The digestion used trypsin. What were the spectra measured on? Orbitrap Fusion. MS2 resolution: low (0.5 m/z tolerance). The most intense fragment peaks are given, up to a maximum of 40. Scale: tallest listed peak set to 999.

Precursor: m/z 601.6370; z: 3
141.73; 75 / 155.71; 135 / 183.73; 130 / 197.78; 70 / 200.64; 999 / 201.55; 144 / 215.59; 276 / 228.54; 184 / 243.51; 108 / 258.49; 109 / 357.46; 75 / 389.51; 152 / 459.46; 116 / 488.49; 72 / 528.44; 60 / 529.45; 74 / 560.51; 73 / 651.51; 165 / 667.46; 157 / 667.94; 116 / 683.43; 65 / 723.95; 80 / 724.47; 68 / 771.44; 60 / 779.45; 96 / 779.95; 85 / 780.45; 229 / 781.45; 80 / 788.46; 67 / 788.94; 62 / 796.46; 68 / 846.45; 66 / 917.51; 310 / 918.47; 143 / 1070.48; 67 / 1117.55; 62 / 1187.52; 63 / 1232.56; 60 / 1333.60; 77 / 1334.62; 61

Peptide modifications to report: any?
No reportable modification.

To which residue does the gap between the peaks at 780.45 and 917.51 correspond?
The separation is 137.06, consistent with histidine (H) at residue mass 137.06.

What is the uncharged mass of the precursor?
It comes to 1801.889 Da, via (m/z − 1.00728) × 3.

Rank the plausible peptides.
NIEITDSIHEYVNQK [0.99]

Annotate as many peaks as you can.
389.51 [y3], 488.49 [y4], 651.51 [y5], 780.45 [y6], 917.51 [y7], 459.46 [y7++], 1117.55 [y9], 1232.56 [y10], 1333.60 [y11], 667.46 [y11++], 723.95 [y12++], 788.46 [y13++], 357.46 [b3], 779.45 [y13-H2O++], 781.45 [y6 13C], 918.47 [y7 13C], 1334.62 [y11 13C]